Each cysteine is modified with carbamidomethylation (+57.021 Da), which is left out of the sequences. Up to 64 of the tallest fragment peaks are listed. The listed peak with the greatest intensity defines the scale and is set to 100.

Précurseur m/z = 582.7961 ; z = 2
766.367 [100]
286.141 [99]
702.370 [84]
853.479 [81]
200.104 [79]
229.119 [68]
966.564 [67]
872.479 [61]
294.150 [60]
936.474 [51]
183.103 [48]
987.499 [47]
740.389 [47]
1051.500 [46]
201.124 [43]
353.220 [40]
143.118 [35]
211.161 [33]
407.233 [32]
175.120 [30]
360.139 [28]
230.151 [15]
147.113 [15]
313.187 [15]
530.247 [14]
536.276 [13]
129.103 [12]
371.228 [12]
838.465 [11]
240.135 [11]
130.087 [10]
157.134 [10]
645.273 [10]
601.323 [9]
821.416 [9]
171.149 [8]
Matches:
- IDGITEEIM[Oxidation]K	99%
PTMs: oxidation on M9; Formula: C49H85N11O19S; Precursor mass error: +2.8 ppm; Cleavages seen: 8 of 9; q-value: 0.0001; Protein match: Polyribonucleotide nucleotidyltransferase (pnp, Q57A96); Residues: 513-522; Precursor neutral mass: 1163.578 Da; Order not fixed by the main ion series: T5-E6
Explained peaks:
766.367 [100] "y6"
286.141 [99] "b3"
702.370 [84] "y6-CH4SO"
853.479 [81] "?"
200.104 [79] "?"
229.119 [68] "b2"
966.564 [67] "?"
872.479 [61] "y8-CH4SO"
294.150 [60] "y2"
936.474 [51] "y8"
183.103 [48] "?"
987.499 [47] "y9-CH4SO"
740.389 [47] "?"
1051.500 [46] "y9"
201.124 [43] "a2"
353.220 [40] "?"
143.118 [35] "?"
211.161 [33] "?"
407.233 [32] "y3"
175.120 [30] "?"
360.139 [28] "TEE internal"
230.151 [15] "y2-CH4SO"
147.113 [15] "y1"
313.187 [15] "?"
530.247 [14] "?"
536.276 [13] "y4"
129.103 [12] "y1-H2O"
371.228 [12] "?"
838.465 [11] "?"
240.135 [11] "?"
130.087 [10] "y1-NH3"
157.134 [10] "?"
645.273 [10] "?"
601.323 [9] "y5-CH4SO"
821.416 [9] "?"
171.149 [8] "?"

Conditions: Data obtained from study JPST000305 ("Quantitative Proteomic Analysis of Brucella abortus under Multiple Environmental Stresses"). The specimen is from Brucella abortus. Sample conditions: strain: 104-M; material: cells. Digest: trypsin. The instrument used was Q Exactive.